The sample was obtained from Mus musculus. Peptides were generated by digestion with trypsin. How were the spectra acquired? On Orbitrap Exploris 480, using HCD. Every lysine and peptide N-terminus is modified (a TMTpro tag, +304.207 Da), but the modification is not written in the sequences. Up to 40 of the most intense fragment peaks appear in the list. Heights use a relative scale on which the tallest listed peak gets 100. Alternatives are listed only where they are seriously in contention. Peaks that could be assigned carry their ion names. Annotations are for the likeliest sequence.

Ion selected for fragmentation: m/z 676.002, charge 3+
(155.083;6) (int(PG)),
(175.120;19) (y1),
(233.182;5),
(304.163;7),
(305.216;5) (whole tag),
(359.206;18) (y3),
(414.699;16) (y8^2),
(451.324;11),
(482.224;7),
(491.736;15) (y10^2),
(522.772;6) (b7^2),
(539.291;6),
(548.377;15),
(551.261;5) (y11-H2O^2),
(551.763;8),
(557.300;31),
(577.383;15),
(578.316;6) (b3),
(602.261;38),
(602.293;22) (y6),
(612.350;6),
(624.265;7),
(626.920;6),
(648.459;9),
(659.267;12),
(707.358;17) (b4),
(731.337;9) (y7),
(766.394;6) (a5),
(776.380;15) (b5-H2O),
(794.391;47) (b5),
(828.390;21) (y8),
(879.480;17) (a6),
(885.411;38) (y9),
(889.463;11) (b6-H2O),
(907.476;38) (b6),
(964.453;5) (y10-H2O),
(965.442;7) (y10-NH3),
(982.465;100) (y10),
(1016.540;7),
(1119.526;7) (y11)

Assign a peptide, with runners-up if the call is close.
1. GSEESLHPGPEGGEPSR [firm]

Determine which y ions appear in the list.
y1, y3, y6, y7, y8, y9, y10 and y11.

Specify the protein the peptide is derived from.
FERM and PDZ domain-containing protein 1 (Frmpd1, A2AKB4), residues 808 to 824.

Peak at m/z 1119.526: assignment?
The m/z 1119.526 peak is y11, meaning the last 11 residues (HPGPEGGEPSR), charge 1+.

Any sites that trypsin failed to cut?
No site was missed.